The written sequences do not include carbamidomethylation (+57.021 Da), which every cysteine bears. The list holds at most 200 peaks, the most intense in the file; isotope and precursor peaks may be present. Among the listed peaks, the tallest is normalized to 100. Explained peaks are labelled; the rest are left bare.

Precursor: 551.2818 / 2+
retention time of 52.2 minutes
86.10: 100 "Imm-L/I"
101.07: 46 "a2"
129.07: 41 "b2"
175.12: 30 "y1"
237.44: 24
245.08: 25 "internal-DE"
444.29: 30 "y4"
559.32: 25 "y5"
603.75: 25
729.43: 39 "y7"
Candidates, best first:
- GADEGLDLGVR	99%
Molecular formula: C45H76N14O18
Theoretical neutral mass: 1100.5462 Da
Error: +2.6 ppm
Cleavages seen: 5 of 10
Precursor neutral mass: 1100.549 Da
Order taken from the database: G1-A2, D3-E4, G5-L6, L8-V10

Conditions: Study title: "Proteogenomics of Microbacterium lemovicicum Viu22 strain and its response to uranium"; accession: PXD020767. Sample source (organism): Microbacterium sp. LEw-1055. Proteins were cut into peptides with trypsin. Measurements were performed with Q Exactive HF as the instrument.